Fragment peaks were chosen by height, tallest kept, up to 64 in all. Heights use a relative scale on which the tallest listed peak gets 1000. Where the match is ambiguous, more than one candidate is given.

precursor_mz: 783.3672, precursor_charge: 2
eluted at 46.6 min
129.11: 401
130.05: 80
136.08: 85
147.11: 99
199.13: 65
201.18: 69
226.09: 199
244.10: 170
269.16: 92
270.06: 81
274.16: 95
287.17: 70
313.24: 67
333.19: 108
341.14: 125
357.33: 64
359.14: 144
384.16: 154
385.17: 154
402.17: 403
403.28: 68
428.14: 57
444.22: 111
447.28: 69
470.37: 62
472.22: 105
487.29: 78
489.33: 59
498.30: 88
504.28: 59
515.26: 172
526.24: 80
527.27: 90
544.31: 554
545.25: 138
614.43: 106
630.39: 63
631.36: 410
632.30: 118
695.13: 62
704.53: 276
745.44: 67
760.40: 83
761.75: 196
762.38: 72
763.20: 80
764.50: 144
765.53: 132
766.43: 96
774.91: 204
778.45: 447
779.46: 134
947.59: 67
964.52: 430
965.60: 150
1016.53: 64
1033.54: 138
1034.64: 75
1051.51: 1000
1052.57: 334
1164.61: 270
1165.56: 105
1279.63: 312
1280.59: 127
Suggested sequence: (+43.01)-DKDISWFSPNGEK
Confidence: 75%
Not ruled out: DK(+43.01)DISWFSPNGEK 10%
The doubt is over which residue is modified.
Protein match: Neural cell adhesion molecule 1 (Ncam1, P13595); Protein positions: 49-61; Organism: Mus musculus; Neutral mass: 1564.720 Da
Assignments, assuming the first:
  147.11 y1
  333.19 y3
  447.28 y4
  544.31 y5
  631.36 y6
  778.45 y7
  964.52 y8
  1051.51 y9
  1164.61 y10
  1279.63 y11
  704.53 y12^2+
  287.17 b2
  402.17 b3
  515.26 b4
  129.11 y1-H2O
  527.27 y5-NH3
  947.59 y8-NH3
  1033.54 y9-H2O
  269.16 b2-H2O
  384.16 b3-H2O
  498.30 b4-NH3
  487.29 a4
  526.24 y9^2+ or y5-H2O
  760.40 y7-H2O or a6
  403.28 b3 isotope
  545.25 y5 isotope
  632.30 y6 isotope
  779.46 y7 isotope
  965.60 y8 isotope
  1034.64 y9-H2O isotope
  1052.57 y9 isotope
  1165.56 y10 isotope
  1280.59 y11 isotope

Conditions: The sample was sourced from Mus musculus. Enzyme: trypsin. The measurements used Orbitrap Fusion ETD as the mass spectrometer and HCD for fragmentation. Fragment m/z values are accurate only to about 0.5.